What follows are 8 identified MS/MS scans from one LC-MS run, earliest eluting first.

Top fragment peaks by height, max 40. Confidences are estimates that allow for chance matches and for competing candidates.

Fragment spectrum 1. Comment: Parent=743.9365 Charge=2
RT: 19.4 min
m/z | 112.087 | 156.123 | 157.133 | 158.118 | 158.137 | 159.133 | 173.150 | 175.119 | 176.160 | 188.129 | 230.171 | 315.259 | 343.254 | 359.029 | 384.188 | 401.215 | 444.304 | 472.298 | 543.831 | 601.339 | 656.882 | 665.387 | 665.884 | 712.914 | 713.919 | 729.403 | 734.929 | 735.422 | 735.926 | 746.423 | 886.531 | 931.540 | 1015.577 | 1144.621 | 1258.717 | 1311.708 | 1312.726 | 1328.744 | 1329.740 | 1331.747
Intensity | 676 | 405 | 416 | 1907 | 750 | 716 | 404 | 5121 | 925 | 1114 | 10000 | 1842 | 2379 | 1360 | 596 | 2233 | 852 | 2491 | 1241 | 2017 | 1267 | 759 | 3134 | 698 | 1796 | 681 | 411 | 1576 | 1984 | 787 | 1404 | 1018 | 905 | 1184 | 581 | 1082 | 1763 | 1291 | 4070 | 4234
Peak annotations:
* 175.119 = y1 +R
* 401.215 = y3 +PE
* 886.531 = y5 +QK(tmt)
* 1015.577 = y6 +E
* 1144.621 = y7 +E
* 343.254 = b1 +(tmt)-L
* 472.298 = b2 +E
* 601.339 = b3 +E
* 729.403 = b4 +Q
* 543.831 = b5 2+ +K(tmt)
* 656.882 = b7 2+ +PE
* 384.188 = y3-NH3
* 315.259 = a1
* 444.304 = a2
* 734.929 = prec-H2O 2+
* 735.422 = prec-NH3 2+
* 112.087 = R-NH3 immonium
* 230.171 = tag ion
* 735.926 = prec-NH3 2+ 13C
Best match: (tmt)-LEEQK(tmt)PER (confidence 0.99)
Calculated monoisotopic mass: 1485.8557 Da
Protein: Translationally-controlled tumor protein (Tpt1, P63028)
Residues: 103-110
Taxon: Mus musculus
Residues whose order the peaks leave open: P6-E7

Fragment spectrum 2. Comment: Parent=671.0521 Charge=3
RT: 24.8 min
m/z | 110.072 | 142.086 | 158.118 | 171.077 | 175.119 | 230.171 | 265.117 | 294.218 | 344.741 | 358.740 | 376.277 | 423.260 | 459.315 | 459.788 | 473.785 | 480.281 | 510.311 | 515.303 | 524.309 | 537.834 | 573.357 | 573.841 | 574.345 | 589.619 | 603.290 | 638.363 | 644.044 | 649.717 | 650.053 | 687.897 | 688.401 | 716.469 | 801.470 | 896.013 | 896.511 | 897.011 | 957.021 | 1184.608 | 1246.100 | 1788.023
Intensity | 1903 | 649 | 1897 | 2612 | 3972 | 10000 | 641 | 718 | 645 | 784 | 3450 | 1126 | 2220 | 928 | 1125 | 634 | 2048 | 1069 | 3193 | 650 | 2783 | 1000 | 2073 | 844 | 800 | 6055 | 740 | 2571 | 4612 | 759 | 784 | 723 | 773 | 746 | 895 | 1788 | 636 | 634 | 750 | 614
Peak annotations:
* 376.277 = y1 +K(tmt)
* 294.218 = b1 2+ +(tmt)-K(tmt)
* 716.469 = b2 +E
* 358.740 = b2 2+
* 423.260 = b3 2+ +E
* 473.785 = b4 2+ +T
* 524.309 = b5 2+ +T
* 573.841 = b6 2+ +V
* 638.363 = b7 2+ +E
* 687.897 = b8 2+ +V
* 459.315 = y2-CH4SO
* 573.357 = y3-CH4SO
* 801.470 = y5-CH4SO
* 515.303 = b5-H2O 2+
* 649.717 = prec-CH4SO 3+
* 230.171 = tag ion
* 650.053 = prec-CH4SO 3+ 13C
* 688.401 = b8 2+ 13C
Best match: (tmt)-K(tmt)EETTVEVNM(ox)K(tmt) (confidence 0.99)
Calculated monoisotopic mass: 2010.1276 Da
Protein: ATP-dependent RNA helicase DHX29 (Dhx29, Q6PGC1)
Residues: 218-228
Taxon: Mus musculus
Residues whose order the peaks leave open: N9-M10

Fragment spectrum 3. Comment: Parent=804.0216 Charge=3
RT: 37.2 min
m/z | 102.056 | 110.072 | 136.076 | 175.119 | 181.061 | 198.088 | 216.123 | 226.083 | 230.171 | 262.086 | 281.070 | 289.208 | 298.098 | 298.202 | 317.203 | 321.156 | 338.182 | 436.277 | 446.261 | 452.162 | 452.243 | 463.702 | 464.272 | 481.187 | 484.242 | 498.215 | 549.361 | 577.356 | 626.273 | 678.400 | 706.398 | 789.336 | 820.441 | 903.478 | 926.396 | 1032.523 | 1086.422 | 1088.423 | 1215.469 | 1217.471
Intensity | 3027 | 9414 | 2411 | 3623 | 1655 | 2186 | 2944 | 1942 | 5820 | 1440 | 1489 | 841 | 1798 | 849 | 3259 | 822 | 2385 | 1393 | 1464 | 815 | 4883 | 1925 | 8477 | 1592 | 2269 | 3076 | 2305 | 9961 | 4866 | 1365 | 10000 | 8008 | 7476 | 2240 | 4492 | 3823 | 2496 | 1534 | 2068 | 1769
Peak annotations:
* 175.119 = y1 +R
* 338.182 = y2 +Y
* 498.215 = y3 +C(cam)
* 626.273 = y4 +Q
* 789.336 = y5 +Y
* 926.396 = y6 +H
* 463.702 = y6 2+
* 1086.422 = y7 +C(cam)
* 1215.469 = y8 +E
* 317.203 = b1 +(tmt)-S
* 464.272 = b2 +F
* 577.356 = b3 +L
* 706.398 = b4 +E
* 820.441 = b5 +N
* 321.156 = y2-NH3
* 481.187 = y3-NH3
* 446.261 = b2-H2O
* 903.478 = b6-CH4SO
* 1032.523 = b7-CH4SO
* 289.208 = a1
* 436.277 = a2
* 549.361 = a3
* 678.400 = a4
* 262.086 = internal-NM(ox)
* 298.098 = internal-C(cam)H
* 452.162 = internal-YQC(cam)
* 102.056 = E immonium
* 110.072 = H immonium
* 136.076 = Y immonium
* 230.171 = tag ion
Best match: (tmt)-SFLENM(ox)EVEC(cam)HYQC(cam)YR (confidence 0.99)
Calculated monoisotopic mass: 2409.0391 Da
Protein: Cytochrome c oxidase assembly factor 7 (Coa7, Q921H9)
Residues: 15-30
Taxon: Mus musculus
Residues whose order the peaks leave open: M6-V8

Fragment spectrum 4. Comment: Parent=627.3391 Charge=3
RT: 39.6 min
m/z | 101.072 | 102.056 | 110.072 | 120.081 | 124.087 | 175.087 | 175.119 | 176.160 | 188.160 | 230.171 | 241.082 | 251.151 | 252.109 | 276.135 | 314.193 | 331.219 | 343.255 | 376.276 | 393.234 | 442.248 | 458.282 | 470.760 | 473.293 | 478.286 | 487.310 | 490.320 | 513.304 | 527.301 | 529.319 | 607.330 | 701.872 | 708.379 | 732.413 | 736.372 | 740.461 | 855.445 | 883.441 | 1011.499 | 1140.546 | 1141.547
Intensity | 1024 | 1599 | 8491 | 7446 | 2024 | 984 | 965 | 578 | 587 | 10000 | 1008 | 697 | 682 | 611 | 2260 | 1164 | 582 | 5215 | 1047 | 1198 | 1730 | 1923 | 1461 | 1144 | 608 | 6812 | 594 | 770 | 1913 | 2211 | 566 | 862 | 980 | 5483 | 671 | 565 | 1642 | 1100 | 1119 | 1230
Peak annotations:
* 376.276 = y1 +K(tmt)
* 490.320 = y2 +N
* 314.193 = y3 2+ +H
* 740.461 = y4 +L
* 331.219 = b1 +(tmt)-T
* 478.286 = b2 +F
* 607.330 = b3 +E
* 736.372 = b4 +E
* 883.441 = b5 +F
* 1011.499 = b6 +Q
* 1140.546 = b7 +E
* 473.293 = y2-NH3
* 708.379 = a4
* 855.445 = a5
* 251.151 = internal-LH
* 252.109 = internal-HN
* 276.135 = internal-FQ
* 101.072 = Q immonium
* 102.056 = E immonium
* 110.072 = H immonium
* 120.081 = F immonium
* 230.171 = tag ion
* 1141.547 = b7 13C
Best match: (tmt)-TFEEFQELHNK(tmt) (confidence 0.99)
Calculated monoisotopic mass: 1878.9882 Da
Protein: Phosphatidylinositol-4-phosphate 3-kinase catalytic subunit type 2 beta (Pik3c2b, E9QAN8)
Residues: 1404-1414
Taxon: Mus musculus
Residues whose order the peaks leave open: none

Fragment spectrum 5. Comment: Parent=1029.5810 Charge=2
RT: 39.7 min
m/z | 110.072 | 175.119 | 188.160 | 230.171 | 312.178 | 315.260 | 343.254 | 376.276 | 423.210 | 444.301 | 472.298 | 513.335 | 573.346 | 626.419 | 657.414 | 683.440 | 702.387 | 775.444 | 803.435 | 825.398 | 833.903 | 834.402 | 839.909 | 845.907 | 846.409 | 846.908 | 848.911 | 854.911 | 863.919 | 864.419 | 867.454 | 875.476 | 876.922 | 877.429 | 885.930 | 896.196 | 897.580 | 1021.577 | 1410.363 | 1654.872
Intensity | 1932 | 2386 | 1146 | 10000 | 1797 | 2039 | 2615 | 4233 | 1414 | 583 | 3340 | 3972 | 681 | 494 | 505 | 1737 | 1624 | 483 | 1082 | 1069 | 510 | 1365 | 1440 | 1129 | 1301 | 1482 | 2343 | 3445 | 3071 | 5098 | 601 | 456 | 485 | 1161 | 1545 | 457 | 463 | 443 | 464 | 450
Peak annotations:
* 376.276 = y1 +K(tmt)
* 513.335 = y2 +H
* 626.419 = y3 +I
* 683.440 = y4 +G
* 897.580 = y6 +TL
* 343.254 = b1 +(tmt)-I
* 472.298 = b2 +E
* 573.346 = b3 +T
* 702.387 = b4 +E
* 803.435 = b5 +T
* 315.260 = a1
* 444.301 = a2
* 775.444 = a5
* 110.072 = H immonium
* 230.171 = tag ion
Best match: (tmt)-IETETAGTETLGIHK(tmt) (confidence 0.99)
Calculated monoisotopic mass: 2057.1410 Da
Protein: EH domain-binding protein 1-like protein 1 (Ehbp1l1, Q99MS7)
Residues: 745-759
Taxon: Mus musculus
Residues whose order the peaks leave open: A6-E9, T10-L11

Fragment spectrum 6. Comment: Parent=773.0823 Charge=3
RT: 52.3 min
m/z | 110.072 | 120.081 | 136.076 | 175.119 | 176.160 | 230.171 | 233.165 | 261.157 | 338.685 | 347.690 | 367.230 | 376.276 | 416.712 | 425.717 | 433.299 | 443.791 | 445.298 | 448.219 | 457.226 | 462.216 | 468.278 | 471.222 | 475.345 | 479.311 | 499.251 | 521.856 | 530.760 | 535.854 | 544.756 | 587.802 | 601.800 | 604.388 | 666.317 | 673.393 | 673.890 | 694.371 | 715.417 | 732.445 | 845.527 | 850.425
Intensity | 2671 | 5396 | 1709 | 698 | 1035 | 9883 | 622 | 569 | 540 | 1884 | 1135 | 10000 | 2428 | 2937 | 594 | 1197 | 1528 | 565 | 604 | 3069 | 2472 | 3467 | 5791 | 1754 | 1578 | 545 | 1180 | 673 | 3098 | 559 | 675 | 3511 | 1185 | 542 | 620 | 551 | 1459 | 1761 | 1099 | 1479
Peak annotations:
* 376.276 = y1 +K(tmt)
* 475.345 = y2 +V
* 604.388 = y3 +E
* 732.445 = y4 +Q
* 845.527 = y5 +I
* 367.230 = b1 +(tmt)-H
* 468.278 = b2 +T
* 694.371 = b4 +PE
* 347.690 = b4 2+
* 471.222 = b6 2+ +SC(cam)
* 544.756 = b7 2+ +F
* 715.417 = y4-NH3
* 338.685 = b4-H2O 2+
* 462.216 = b6-H2O 2+
* 110.072 = H immonium
* 120.081 = F immonium
* 230.171 = tag ion
Best match: (tmt)-HTPESC(cam)FIEAAIQEVK(tmt) (confidence 0.99)
Calculated monoisotopic mass: 2316.2190 Da
Protein: E3 ubiquitin-protein ligase RNF10 (Rnf10, Q3UIW5)
Residues: 361-376
Taxon: Mus musculus
Residues whose order the peaks leave open: P3-E4, S5-C6, I8-A11

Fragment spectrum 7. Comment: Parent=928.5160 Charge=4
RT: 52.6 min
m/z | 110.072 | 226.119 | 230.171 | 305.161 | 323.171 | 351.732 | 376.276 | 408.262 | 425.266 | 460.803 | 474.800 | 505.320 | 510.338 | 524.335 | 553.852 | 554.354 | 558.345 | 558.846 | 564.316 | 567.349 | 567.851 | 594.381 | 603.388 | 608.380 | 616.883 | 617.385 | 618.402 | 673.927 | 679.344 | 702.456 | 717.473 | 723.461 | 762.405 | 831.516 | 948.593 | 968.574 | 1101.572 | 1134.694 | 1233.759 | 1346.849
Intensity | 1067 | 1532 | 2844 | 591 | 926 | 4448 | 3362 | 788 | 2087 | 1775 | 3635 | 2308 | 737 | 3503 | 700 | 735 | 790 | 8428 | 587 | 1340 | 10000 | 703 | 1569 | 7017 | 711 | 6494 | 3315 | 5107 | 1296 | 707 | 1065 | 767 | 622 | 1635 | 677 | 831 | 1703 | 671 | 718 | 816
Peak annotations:
* 376.276 = y1 +K(tmt)
* 505.320 = y2 +E
* 618.402 = y3 +L
* 717.473 = y4 +V
* 831.516 = y5 +N
* 968.574 = y6 +H
* 702.456 = b2 +(tmt)-K(tmt)D
* 351.732 = b2 2+
* 425.266 = b3 2+ +F
* 948.593 = b4 +V
* 474.800 = b4 2+
* 524.335 = b5 2+ +V
* 1134.694 = b6 +S
* 567.851 = b6 2+
* 1233.759 = b7 +V
* 617.385 = b7 2+
* 1346.849 = b8 +L
* 673.927 = b8 2+
* 723.461 = b9 2+ +V
* 558.846 = b6-H2O 2+
* 608.380 = b7-H2O 2+
* 226.119 = internal-PQ
* 323.171 = internal-PPQ
* 564.316 = internal-PPQIQ
* 679.344 = internal-PPQIQD
* 110.072 = H immonium
* 230.171 = tag ion
Best match: (tmt)-K(tmt)DFVVSVLVPPQIQDSGM(ox)AQEHNVLEK(tmt) (confidence 0.99)
Calculated monoisotopic mass: 3710.0322 Da
Protein: Hemicentin-2 (Hmcn2, A2AJ76)
Residues: 3240-3266
Taxon: Mus musculus
Residues whose order the peaks leave open: K1-D2, P10-E21

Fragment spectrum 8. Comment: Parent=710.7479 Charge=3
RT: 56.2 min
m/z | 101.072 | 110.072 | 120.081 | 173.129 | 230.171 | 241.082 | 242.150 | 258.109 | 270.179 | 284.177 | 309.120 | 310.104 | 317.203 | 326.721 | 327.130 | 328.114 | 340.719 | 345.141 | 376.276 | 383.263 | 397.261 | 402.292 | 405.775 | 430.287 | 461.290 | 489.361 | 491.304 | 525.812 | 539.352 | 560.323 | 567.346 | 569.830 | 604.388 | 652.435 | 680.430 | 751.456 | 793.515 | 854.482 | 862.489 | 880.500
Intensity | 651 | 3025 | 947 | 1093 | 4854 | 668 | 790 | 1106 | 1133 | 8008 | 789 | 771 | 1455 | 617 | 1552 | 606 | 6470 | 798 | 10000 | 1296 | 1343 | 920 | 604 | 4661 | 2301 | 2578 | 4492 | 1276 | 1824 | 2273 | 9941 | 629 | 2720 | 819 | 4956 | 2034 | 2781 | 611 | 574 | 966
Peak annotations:
* 376.276 = y1 +K(tmt)
* 491.304 = y2 +D
* 604.388 = y3 +I
* 751.456 = y4 +F
* 880.500 = y5 +E
* 317.203 = b1 +(tmt)-S
* 430.287 = b2 +L
* 567.346 = b3 +H
* 284.177 = b3 2+
* 680.430 = b4 +L
* 340.719 = b4 2+
* 793.515 = b5 +I
* 397.261 = b5 2+
* 461.290 = b6 2+ +Q
* 525.812 = b7 2+ +E
* 862.489 = y5-H2O
* 560.323 = b8-H2O 2+
* 402.292 = a2
* 539.352 = a3
* 652.435 = a4
* 242.150 = internal-IQ
* 258.109 = internal-QE
* 327.130 = internal-QES-H2O
* 345.141 = internal-QES
* 101.072 = Q immonium
* 110.072 = H immonium
* 120.081 = F immonium
* 230.171 = tag ion
Best match: (tmt)-SLHLIQESLEFIDK(tmt) (confidence 0.99)
Calculated monoisotopic mass: 2129.2138 Da
Protein: Dystrophin (Dmd, P11531)
Residues: 1380-1393
Taxon: Mus musculus
Residues whose order the peaks leave open: S8-L9

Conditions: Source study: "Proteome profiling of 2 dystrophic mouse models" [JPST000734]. Sample species: Mus musculus. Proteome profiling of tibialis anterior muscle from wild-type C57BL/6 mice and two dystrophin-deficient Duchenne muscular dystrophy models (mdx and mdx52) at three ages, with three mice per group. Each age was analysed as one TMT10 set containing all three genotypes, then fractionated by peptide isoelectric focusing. Sample conditions: strain: C57BL/6 background; material: tibialis anterior muscle; health: mixed: healthy and Duchenne muscular dystrophy models; time: 80 weeks of age; multiplexed genotypes: wild type, mdx, mdx52 (3 mice each); fraction: IEF fraction 67. The digesting enzyme was trypsin. MS2 spectra: HCD, acquired on Q Exactive.